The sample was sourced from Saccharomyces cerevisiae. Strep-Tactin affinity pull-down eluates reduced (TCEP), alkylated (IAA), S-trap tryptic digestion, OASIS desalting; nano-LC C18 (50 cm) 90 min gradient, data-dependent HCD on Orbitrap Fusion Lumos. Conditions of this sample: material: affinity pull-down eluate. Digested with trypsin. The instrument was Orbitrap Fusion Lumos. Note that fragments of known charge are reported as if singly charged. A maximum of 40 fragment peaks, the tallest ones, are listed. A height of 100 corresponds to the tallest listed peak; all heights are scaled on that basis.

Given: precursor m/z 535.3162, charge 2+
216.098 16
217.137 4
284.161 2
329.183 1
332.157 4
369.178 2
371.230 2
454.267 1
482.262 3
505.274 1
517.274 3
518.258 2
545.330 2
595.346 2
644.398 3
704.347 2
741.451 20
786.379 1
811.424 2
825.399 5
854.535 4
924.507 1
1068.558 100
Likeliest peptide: TNLPVGDIIK (high)
Calculated mass: 1068.6179 Da
Protein match: Myosin-1 (MYO1, P08964)
Precursor neutral mass: 1068.618 Da
Fragment assignments: 216.098 (b2) | 329.183 (b3) | 369.178 (int(PVGD)) | 371.230 (y7(2+)) | 482.262 (int(PVGDI)) | 545.330 (y5) | 595.346 (int(PVGDII)) | 644.398 (y6) | 741.451 (y7) | 854.535 (y8)